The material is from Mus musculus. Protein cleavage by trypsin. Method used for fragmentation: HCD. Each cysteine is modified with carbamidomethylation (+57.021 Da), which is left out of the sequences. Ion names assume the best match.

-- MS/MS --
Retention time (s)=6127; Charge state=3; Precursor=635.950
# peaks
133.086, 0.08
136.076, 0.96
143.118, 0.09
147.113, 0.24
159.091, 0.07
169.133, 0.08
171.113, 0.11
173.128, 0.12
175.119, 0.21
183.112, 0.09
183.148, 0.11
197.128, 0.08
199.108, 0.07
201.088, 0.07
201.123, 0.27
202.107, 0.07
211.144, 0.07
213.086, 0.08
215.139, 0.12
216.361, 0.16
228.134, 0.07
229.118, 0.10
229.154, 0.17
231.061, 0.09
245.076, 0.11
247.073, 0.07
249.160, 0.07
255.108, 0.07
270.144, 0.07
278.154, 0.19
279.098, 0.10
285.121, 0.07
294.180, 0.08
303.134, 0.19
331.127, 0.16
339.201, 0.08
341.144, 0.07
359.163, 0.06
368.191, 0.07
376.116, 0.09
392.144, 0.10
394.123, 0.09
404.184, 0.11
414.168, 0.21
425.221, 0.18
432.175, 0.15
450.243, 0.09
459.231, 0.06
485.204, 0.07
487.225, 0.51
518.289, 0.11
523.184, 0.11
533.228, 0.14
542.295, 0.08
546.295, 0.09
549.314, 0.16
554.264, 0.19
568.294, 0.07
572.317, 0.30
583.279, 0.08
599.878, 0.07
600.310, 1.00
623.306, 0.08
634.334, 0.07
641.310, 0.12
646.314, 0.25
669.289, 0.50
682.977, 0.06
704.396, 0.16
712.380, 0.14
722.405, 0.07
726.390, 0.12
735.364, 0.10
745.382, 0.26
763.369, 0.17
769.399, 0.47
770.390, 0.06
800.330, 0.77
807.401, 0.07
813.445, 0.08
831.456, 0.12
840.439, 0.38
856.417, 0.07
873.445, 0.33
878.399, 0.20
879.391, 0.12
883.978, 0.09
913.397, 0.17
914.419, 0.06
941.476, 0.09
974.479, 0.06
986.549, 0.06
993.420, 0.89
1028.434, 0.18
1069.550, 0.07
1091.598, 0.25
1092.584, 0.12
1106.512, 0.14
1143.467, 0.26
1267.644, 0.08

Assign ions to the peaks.
mz,ion
147.11,y1
278.15,y2
425.22,y3
554.26,y4
669.29,y5
800.33,y6
1028.43,y8
1143.47,y9
359.16,b3
487.23,b4
600.31,b5
763.37,b6
878.40,b7
993.42,b8
1106.51,b9
255.11,b2-NH3
583.28,b5-NH3
459.23,a4
572.32,a5
201.12,int(DL-CO)
229.12,int(DL)
231.06,int(DD)
245.08,int(DE)
247.07,int(MD)
279.10,int(YD)
376.12,int(MDE)
392.14,int(DEF)
394.12,int(YDD)
523.18,int(MDEF)
136.08,Y immonium

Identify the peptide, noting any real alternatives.
DRSQLYDDLMDEFMK
Probability: 0.99
Other possibilities: nothing close

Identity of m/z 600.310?
That peak, m/z 600.310, is b5: the first 5 residues (DRSQL), charge 1+.